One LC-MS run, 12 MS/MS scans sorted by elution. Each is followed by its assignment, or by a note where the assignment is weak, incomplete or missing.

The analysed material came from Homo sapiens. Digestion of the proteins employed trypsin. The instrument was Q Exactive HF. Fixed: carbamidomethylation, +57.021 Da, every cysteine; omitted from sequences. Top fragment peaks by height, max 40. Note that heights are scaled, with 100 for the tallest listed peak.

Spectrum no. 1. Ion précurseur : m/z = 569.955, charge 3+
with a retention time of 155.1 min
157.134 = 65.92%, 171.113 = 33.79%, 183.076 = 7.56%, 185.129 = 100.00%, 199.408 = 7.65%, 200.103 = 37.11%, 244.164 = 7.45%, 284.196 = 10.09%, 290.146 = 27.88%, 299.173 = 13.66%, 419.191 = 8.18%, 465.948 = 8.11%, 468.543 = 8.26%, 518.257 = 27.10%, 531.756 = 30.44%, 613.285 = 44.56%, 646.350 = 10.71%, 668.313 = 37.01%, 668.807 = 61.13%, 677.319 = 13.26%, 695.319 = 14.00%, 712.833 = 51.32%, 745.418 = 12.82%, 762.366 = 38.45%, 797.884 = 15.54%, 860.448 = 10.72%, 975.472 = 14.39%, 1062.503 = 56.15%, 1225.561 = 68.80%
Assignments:
mz,ion
290.15,y2 +S(fo)R
419.19,y3 +E
518.26,y4 +V
745.42,y6 +VK
860.45,y7 +D
975.47,y8 +D
531.76,y9++ +S
1225.56,y10 +Y
613.29,y10++
677.32,y11++ +Q
712.83,y12++ +A
762.37,y13++ +V
797.88,y14++ +A
185.13,b2 +IA
284.20,b3 +V
646.35,b6 +AQY
1062.50,b10
668.31,y11-H2O++
668.81,y11-NH3++
157.13,a2
171.11,int(AV)
200.10,int(AQ)
299.17,int(VAQ)
Ranking:
  IAVAQYSDDVKVES(fo)R	90%

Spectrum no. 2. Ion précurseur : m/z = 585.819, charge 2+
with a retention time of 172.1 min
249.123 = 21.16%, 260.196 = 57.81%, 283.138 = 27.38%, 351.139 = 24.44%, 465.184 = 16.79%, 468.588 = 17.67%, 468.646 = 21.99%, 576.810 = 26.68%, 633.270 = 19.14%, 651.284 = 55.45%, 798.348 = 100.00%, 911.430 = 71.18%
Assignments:
mz,ion
260.20,y2 +IK
351.14,b3 +(fo)-QGH
465.18,b4 +N
651.28,b6 +SV
798.35,b7 +F
911.43,b8 +L
633.27,b6-H2O
576.81,parent-H2O++
Ranking:
  (fo)-QGHNSVFLIK	90%

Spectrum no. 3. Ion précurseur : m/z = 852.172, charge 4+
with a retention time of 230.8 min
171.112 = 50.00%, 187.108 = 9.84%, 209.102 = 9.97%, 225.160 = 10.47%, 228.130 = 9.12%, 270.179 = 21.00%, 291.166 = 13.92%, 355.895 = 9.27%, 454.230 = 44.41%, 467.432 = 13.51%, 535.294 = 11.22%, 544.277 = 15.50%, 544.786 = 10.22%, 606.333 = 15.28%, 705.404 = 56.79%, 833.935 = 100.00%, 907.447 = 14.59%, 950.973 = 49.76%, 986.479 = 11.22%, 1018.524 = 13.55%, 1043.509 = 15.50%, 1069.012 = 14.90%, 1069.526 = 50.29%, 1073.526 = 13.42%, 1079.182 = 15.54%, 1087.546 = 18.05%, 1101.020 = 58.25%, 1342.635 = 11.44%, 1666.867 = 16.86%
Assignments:
mz,ion
291.17,y3 +GSK
454.23,y4 +Y
1666.87,y15
833.94,y15++
907.45,y16++ +M(ox)
950.97,y17++ +S
986.48,y18++ +A
1043.51,y19++ +N
1101.02,y20++ +D
171.11,b2 +VA
270.18,b3 +V
705.40,b7
1018.52,b10 +PSE
1087.55,b11-H2O
544.28,b11-H2O++
187.11,int(SV)
209.10,int(HA)
Ranking:
  VAVVQHAPSESVDNASM(ox)PPVKVEFSLTDYGSK picked at isotope +1	90%

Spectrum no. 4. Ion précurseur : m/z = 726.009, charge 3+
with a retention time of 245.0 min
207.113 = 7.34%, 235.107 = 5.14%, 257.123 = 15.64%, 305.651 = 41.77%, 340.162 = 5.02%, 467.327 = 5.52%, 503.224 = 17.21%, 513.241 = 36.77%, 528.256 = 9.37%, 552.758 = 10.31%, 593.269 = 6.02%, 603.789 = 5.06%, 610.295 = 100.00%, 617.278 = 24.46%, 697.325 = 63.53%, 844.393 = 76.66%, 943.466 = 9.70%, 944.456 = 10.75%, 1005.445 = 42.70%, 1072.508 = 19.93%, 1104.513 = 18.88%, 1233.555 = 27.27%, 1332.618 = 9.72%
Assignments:
mz,ion
513.24,y5
257.12,y5++
610.30,y6 +P
305.65,y6++
697.33,y7 +S
844.39,y8 +F
943.47,y9 +V
1072.51,y10 +E
528.26,b5
1005.45,b9
503.22,b9++
1104.51,b10 +V
552.76,b10++
1233.56,b11 +E
617.28,b11++
1332.62,b12 +V
593.27,y6-NH3
340.16,y7-H2O++
207.11,int(FS-CO)
235.11,int(FS)
Ranking:
  YGGLHFSDQVEVFSPPGSD(-h2o)R	30%
  YGGLHFSDQVEVFSPPGS(-h2o)DR	5%
These differ only in where the modification sits.

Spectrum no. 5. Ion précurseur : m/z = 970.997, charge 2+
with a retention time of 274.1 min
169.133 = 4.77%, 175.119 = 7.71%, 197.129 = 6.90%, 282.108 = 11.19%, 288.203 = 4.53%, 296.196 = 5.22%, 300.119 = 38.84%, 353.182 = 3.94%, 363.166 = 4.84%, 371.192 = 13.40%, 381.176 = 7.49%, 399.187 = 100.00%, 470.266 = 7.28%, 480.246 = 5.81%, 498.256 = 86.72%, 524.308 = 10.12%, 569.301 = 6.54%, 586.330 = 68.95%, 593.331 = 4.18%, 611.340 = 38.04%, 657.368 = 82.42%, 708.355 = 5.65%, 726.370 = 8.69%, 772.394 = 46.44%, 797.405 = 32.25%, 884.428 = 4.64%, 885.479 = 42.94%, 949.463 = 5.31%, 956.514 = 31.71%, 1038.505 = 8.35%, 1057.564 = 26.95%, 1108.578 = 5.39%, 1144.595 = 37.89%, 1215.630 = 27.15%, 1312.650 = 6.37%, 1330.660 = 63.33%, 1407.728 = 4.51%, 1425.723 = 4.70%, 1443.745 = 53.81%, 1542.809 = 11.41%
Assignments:
mz,ion
175.12,y1 +R
288.20,y2 +L
586.33,y5 +PSN
657.37,y6 +A
772.39,y7 +D
885.48,y8 +I
956.51,y9 +A
1057.56,y10 +T
1144.60,y11 +S
1215.63,y12 +A
1330.66,y13 +D
1443.75,y14 +I
1542.81,y15 +V
300.12,b3 +(fo)-SSP
399.19,b4 +V
498.26,b5 +V
611.34,b6 +I
726.37,b7 +D
797.41,b8 +A
884.43,b9 +S
569.30,y5-NH3
1312.65,y13-H2O
1425.72,y14-H2O
282.11,b3-H2O
381.18,b4-H2O
480.25,b5-H2O
593.33,b6-H2O
708.36,b7-H2O
1038.51,b11-H2O
371.19,a4
169.13,int(PV-CO)
197.13,int(PV)
296.20,int(PVV)
524.31,int(PVVID)
Ranking:
  (fo)-SSPVVIDASTAIDAPSNLR	70%
  S(fo)SPVVIDASTAIDAPSNLR	10%
  SS(fo)PVVIDASTAIDAPSNLR	10%
These differ only in where the modification sits.

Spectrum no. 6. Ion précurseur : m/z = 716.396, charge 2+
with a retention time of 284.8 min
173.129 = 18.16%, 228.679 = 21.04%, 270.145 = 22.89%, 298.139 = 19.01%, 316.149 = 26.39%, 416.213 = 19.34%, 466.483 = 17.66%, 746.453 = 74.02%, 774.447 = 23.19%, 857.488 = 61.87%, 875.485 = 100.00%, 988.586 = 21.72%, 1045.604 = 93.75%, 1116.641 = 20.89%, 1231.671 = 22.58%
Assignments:
mz,ion
746.45,y6
875.49,y7 +T(fo)
988.59,y8 +I
1045.60,y9 +G
1116.64,y10 +A
1231.67,y11 +D
316.15,b3 +LSD
857.49,y7-H2O
298.14,b3-H2O
173.13,a2
Ranking:
  LSDAGIT(fo)PLFLTR	70%
  LSDAGITPLFLT(fo)R	15%
These differ only in where the modification sits.

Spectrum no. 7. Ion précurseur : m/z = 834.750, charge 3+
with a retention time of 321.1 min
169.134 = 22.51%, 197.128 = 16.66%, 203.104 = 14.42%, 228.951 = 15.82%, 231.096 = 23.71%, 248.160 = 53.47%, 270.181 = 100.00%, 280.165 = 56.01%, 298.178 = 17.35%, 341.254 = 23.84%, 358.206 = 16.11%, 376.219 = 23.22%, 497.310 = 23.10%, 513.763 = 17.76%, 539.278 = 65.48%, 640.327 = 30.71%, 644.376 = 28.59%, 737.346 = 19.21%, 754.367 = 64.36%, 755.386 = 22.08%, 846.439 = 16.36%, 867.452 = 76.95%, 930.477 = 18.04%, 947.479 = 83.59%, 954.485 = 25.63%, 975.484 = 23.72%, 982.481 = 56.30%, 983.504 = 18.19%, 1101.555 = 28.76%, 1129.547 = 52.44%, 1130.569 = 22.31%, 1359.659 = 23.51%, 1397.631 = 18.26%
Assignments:
mz,ion
248.16,y2 +TK
376.22,y3 +Q
539.28,y4 +Y
640.33,y5 +T
754.37,y6 +N
867.45,y7 +L
982.48,y8 +S(fo)
1129.55,y9 +F
1359.66,y11 +TE
270.18,b3 +VGL
497.31,b5 +VQ
644.38,b6 +F
846.44,b8 +SD
947.48,b9 +T
358.21,y3-H2O
737.35,y6-NH3
169.13,int(PV-CO)
197.13,int(PV)
203.10,int(TE-CO)
231.10,int(TE)
280.17,int(TPV-H2O)
298.18,int(TPV)
Ranking:
  VGLVQFSDTPVTEFS(fo)LNTYQTK	80%
  VGLVQFSDTPVT(fo)EFSLNTYQTK	5%
These differ only in where the modification sits.

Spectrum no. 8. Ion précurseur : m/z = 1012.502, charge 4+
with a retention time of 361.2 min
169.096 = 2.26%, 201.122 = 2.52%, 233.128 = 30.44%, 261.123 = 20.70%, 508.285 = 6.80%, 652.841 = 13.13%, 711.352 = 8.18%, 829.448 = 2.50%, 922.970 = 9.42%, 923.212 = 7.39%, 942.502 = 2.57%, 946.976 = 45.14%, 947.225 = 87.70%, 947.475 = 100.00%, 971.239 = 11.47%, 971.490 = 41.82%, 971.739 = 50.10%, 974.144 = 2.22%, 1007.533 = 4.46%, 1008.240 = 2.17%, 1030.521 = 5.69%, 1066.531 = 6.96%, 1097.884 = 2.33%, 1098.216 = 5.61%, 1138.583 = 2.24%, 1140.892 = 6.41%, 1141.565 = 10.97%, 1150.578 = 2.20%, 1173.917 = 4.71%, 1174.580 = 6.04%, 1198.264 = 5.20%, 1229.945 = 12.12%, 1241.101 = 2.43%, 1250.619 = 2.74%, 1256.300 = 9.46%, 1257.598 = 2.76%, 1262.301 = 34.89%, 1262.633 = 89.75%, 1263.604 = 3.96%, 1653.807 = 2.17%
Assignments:
mz,ion
508.29,y4
652.84,y11++
1066.53,y19++
711.35,y19+++
1030.52,y28+++
1097.88,y30+++ +SD
1140.89,y31+++ +E
1173.92,y32+++ +V
1229.95,y34+++ +PA
1262.30,y35+++ +P
946.98,y35++++
971.24,y36++++ +P
261.12,b2 +YP
1141.57,b32+++
233.13,a2
947.23,y35++++ isotope
947.48,y35++++ 2nd isotope
971.49,y36++++ isotope
971.74,y36++++ 2nd isotope
1098.22,y30+++ isotope
1262.63,y35+++ isotope
Ranking:
  YPPPAVESDAADIVFLIDSSEGVRPDGFAHIRDFVSR picked at isotope +2	90%

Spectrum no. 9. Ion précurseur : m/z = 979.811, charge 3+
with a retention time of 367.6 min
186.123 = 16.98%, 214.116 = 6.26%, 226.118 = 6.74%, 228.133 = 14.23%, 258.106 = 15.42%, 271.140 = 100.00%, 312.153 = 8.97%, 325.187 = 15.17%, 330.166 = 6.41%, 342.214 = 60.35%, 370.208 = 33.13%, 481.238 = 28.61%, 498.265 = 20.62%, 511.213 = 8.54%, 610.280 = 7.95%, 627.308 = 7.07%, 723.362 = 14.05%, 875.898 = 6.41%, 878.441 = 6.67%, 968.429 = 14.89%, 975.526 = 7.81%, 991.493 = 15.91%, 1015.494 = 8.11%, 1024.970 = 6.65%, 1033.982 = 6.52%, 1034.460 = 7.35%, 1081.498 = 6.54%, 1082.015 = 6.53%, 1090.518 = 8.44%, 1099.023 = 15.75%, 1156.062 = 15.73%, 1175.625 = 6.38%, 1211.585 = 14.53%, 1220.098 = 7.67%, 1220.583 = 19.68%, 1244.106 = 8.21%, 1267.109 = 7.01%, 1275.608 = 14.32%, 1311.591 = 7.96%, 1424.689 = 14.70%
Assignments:
mz,ion
991.49,y17++
1156.06,y20++ +LSE
1220.58,y21++ +E
271.14,b3 +VGN
370.21,b4 +V
498.27,b5 +Q
627.31,b6 +E
1220.10,b22++
1090.52,y19-H2O++
1275.61,y22-H2O++
481.24,b5-NH3
610.28,b6-NH3
723.36,b7-NH3
1211.59,b22-NH3++
342.21,a4
228.13,int(VQ)
258.11,int(QE)
312.15,int(ELS-H2O)
330.17,int(ELS)
Ranking:
  VGNVQELSELSEQVLETLHDAM(ox)HETL	55%

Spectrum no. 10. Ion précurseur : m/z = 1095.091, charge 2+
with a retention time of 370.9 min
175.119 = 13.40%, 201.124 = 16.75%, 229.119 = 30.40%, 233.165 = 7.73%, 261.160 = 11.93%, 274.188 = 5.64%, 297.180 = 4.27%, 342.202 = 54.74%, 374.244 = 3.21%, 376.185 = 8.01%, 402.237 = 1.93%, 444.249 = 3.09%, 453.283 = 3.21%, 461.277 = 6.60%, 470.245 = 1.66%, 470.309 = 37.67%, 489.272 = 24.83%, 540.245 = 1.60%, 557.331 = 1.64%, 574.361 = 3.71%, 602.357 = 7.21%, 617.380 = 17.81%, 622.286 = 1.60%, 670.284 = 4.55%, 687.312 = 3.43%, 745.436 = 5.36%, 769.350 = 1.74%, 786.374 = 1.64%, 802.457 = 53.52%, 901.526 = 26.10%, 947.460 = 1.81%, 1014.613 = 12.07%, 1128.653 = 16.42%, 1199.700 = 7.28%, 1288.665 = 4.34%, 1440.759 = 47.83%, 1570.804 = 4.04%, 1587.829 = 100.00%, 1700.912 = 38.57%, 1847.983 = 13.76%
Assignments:
mz,ion
175.12,y1 +R
274.19,y2 +V
470.31,y4 +PV
617.38,y5 +F
745.44,y6 +Q
802.46,y7 +G
901.53,y8 +V
1014.61,y9 +L
1128.65,y10 +N
1199.70,y11 +A
1440.76,y14 +D(-h2o)GS
1587.83,y15 +F
1700.91,y16 +L
1847.98,y17 +F
229.12,b2 +DI
342.20,b3 +L
489.27,b4 +F
602.36,b5 +L
1288.67,b12
453.28,y4-NH3
1570.80,y15-NH3
201.12,a2
461.28,a4
574.36,a5
233.17,int(LF-CO)
261.16,int(LF)
374.24,int(ILF)
Ranking:
  DILFLFD(-h2o)GSANLVGQFPVVR	70%
  DILFLFDGS(-h2o)ANLVGQFPVVR	15%
These differ only in where the modification sits.

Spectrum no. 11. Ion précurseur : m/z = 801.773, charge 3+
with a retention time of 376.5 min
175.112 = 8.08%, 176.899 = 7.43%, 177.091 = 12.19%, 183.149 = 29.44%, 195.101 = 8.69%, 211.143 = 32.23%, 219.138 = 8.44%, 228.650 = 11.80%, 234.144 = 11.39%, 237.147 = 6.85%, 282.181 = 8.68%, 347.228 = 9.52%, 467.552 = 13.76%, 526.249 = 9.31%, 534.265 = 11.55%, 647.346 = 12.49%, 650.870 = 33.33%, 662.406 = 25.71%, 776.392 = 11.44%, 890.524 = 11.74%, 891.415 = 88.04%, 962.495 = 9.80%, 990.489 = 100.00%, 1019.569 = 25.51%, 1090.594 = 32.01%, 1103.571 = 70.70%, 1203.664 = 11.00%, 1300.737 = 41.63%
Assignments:
mz,ion
234.14,y2 +SK
347.23,y3 +L
662.41,y6 +TTI
890.52,y8 +DI
1019.57,y9 +E
1090.59,y10 +A
1203.66,y11 +L
1300.74,y12 +P
650.87,y12++
534.27,b5
647.35,b6 +L
776.39,b7 +E
891.42,b8 +D
990.49,b9 +V
1103.57,b10 +L
962.50,a9
183.15,int(LP-CO)
211.14,int(LP)
282.18,int(PLA)
526.25,int(PLAED)
Ranking:
  (fo)-VPTAHLEDVLPLAEDITTILSK	85%

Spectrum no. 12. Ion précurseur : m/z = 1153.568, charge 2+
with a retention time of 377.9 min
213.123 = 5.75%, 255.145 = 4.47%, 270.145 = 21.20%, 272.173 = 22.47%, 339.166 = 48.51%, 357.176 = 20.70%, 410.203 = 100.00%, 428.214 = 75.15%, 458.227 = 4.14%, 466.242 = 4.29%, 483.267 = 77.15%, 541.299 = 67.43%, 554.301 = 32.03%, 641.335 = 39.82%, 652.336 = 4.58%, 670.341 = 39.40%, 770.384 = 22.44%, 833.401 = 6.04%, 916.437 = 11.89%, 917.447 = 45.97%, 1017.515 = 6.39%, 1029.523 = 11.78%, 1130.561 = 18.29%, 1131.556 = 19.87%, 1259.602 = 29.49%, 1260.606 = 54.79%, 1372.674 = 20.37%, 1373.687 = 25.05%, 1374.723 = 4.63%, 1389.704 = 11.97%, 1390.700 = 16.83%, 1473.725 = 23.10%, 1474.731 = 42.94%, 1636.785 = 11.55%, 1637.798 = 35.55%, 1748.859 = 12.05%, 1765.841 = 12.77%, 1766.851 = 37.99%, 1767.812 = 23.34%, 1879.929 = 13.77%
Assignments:
mz,ion
272.17,y2 +PR
483.27,y4 +PN
554.30,y5 +A
641.34,y6 +S
770.38,y7 +E
917.45,y8 +F
1130.56,y10 +NV
1259.60,y11 +E
1372.67,y12 +I
1473.73,y13 +T
1636.79,y14 +Y
1765.84,y15 +E
213.12,b2 +(fo)-AL
270.15,b3 +G
357.18,b4 +S
428.21,b5 +A
541.30,b6 +I
670.34,b7 +E
833.40,b8 +Y
1389.70,b13
255.15,y2-NH3
466.24,y4-NH3
339.17,b4-H2O
410.20,b5-H2O
652.34,b7-H2O
916.44,b9-H2O
1029.52,b10-H2O
458.23,int(TIEN)
1131.56,y10 isotope
1373.69,y12 isotope
1390.70,b13 isotope
Ranking:
  (fo)-ALGSAIEYTIENVFESAPNPR	90%